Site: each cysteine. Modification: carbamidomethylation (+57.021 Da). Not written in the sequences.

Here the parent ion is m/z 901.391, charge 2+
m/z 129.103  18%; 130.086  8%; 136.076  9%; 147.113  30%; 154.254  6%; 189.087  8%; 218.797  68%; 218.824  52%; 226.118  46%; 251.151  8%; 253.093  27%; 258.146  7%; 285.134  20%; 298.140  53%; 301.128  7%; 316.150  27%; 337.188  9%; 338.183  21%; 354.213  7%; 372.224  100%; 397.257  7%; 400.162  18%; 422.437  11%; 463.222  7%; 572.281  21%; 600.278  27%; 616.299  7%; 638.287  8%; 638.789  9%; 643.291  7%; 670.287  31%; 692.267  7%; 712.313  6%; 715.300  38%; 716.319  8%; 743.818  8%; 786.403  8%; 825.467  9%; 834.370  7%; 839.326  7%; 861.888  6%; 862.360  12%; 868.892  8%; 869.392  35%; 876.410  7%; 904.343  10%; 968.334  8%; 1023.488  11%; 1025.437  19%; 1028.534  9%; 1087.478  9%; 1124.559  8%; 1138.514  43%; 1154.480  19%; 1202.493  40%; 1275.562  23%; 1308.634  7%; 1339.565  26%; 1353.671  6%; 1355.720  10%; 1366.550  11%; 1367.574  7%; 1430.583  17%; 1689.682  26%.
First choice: DSLFHDFYEM(+15.99)EPQK
ID confidence: 0.99
Formula: C81H112N18O27S | Calculated monoisotopic mass: 1800.7665 Da | Intensity explained: 61% | Bonds covered: 8 of 13 | Protein match: Glycogen phosphorylase (Glyp, Q9XTL9) | Order taken from the database: D1-L3, F7-Y8, M10-E11, P12-Q13
Assigned peaks: 129.103 = y1-18; 130.086 = y1-17; 136.076 = imm Y; 147.113 = y1; 226.118 = internal-PQ; 253.093 = internal-HD; 258.146 = y2-17; 285.134 = internal-FH; 298.140 = b3-18; 316.150 = b3; 354.213 = y3-18; 372.224 = y3; 400.162 = internal-FHD; 463.222 = b4; 572.281 = a5; 600.278 = b5; 638.287 = y10-64^2; 638.789 = y10-64^2 isotope; 670.287 = y10^2; 715.300 = b6; 743.818 = y11^2; 869.392 = precursor-64^2; 876.410 = y7-64; 1025.437 = b8; 1087.478 = y8; 1154.480 = b9; 1202.493 = y9; 1275.562 = y10-64; 1339.565 = y10; 1366.550 = b11-64

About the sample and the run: Source organism: Drosophila melanogaster. The study examines how the CELF family RNA-binding protein Bruno 1 (Bru1) controls myofibril assembly, growth and maturation and a developmental splicing transition in Drosophila indirect flight muscle. Whole-proteome label-free mass spectrometry compared control (w1118) and bru1 mutant (bru1M2) flight muscle at 72 h after puparium formation and in 1-day adults, with 4 biological replicates per genotype, alongside mRNA-Seq. Conditions of this sample: material: flight muscle. Proteolysis: trypsin. Fragment spectra were generated by HCD and measured on Q Exactive HF.